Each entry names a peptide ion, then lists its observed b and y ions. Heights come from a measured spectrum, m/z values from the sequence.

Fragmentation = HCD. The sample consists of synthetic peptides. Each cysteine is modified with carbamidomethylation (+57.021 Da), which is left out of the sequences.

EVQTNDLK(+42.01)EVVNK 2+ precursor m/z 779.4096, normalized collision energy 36
• 1329.701 [3%] (y11)
• 1201.642 [23%] (y10)
• 1100.595 [19%] (y9)
• 986.552 [18%] (y8)
• 970.484 [2%] (b8)
• 871.525 [20%] (y7)
• 758.441 [42%] (y6)
• 706.357 [1%] (b12++)
• 588.335 [46%] (y5)
• 572.267 [7%] (b5)
• 459.293 [48%] (y4)
• 458.225 [1%] (b4)
• 379.724 [1%] (y6++)
• 360.224 [64%] (y3)
• 357.177 [15%] (b3)
• 261.156 [100%] (y2)
• 229.118 [21%] (b2)
• 147.113 [26%] (y1)

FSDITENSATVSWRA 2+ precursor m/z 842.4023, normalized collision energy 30
• 1221.586 [90%] (y11)
• 1120.538 [40%] (y10)
• 991.496 [59%] (y9)
• 877.453 [39%] (y8)
• 790.421 [24%] (y7)
• 719.383 [36%] (y6)
• 618.336 [18%] (y5)
• 519.267 [51%] (y4)
• 463.219 [9%] (b4)
• 350.135 [100%] (b3)
• 246.156 [12%] (y2)
• 235.108 [15%] (b2)

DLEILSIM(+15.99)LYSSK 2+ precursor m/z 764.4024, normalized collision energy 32
• 1299.687 [5%] (y11)
• 1170.644 [16%] (y10)
• 1057.560 [50%] (y9)
• 944.476 [61%] (y8)
• 857.444 [14%] (y7)
• 744.360 [17%] (y6)
• 597.324 [12%] (y5)
• 584.329 [3%] (b5)
• 529.284 [2%] (y9++)
• 484.240 [17%] (y4)
• 471.245 [28%] (b4)
• 429.225 [2%] (y7++)
• 358.161 [100%] (b3)
• 321.177 [22%] (y3)
• 234.145 [8%] (y2)
• 229.118 [74%] (b2)
• 147.113 [5%] (y1)

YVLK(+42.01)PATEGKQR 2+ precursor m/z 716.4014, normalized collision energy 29
• 1169.664 [9%] (y10)
• 1056.580 [9%] (y9)
• 886.474 [100%] (y8)
• 789.421 [2%] (y7)
• 718.384 [2%] (y6)
• 634.870 [2%] (y11++)
• 617.337 [1%] (y5)
• 585.336 [12%] (y10++)
• 546.329 [8%] (b4)
• 528.793 [13%] (y9++)
• 488.294 [3%] (y4)
• 443.741 [7%] (y8++)
• 376.223 [5%] (b3)
• 263.139 [17%] (b2)
• 175.119 [2%] (y1)

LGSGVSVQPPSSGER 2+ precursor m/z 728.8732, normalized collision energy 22
• 1043.512 [20%] (y10)
• 956.480 [7%] (y9)
• 857.411 [23%] (y8)
• 729.353 [100%] (y7)
• 728.394 [28%] (b8)
• 672.331 [2%] (y14++)
• 643.820 [2%] (y13++)
• 632.300 [2%] (y6)
• 600.335 [5%] (b7)
• 501.267 [2%] (b6)
• 414.235 [8%] (b5)
• 315.166 [1%] (b4)

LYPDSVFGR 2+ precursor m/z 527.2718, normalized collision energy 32
• 940.452 [1%] (y8)
• 777.389 [100%] (y7)
• 680.336 [28%] (y6)
• 565.309 [40%] (y5)
• 478.277 [5%] (y4)
• 470.730 [4%] (y8++)
• 389.198 [76%] (y7++)
• 379.209 [10%] (y3)
• 277.155 [9%] (b2)
• 232.140 [2%] (y2)
• 175.119 [3%] (y1)

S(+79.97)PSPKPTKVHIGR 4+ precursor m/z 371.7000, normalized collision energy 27
• 907.547 [6%] (y8)
• 810.494 [5%] (y7)
• 709.447 [7%] (y6)
• 610.367 [3%] (y11++)
• 581.352 [19%] (y5)
• 566.851 [7%] (y10++)
• 518.325 [7%] (y9++)
• 482.283 [24%] (y4)
• 454.277 [100%] (y8++)
• 439.598 [15%] (y12+++)
• 407.247 [19%] (y11+++)
• 405.751 [28%] (y7++)
• 378.237 [12%] (y10+++)
• 355.227 [12%] (y6++)
• 345.886 [1%] (y9+++)
• 345.224 [29%] (y3)
• 303.187 [51%] (y8+++)
• 291.180 [6%] (y5++)
• 265.058 [1%] (b2)
• 241.645 [9%] (y4++)
• 232.140 [18%] (y2)
• 175.119 [8%] (y1)
• 173.116 [3%] (y3++)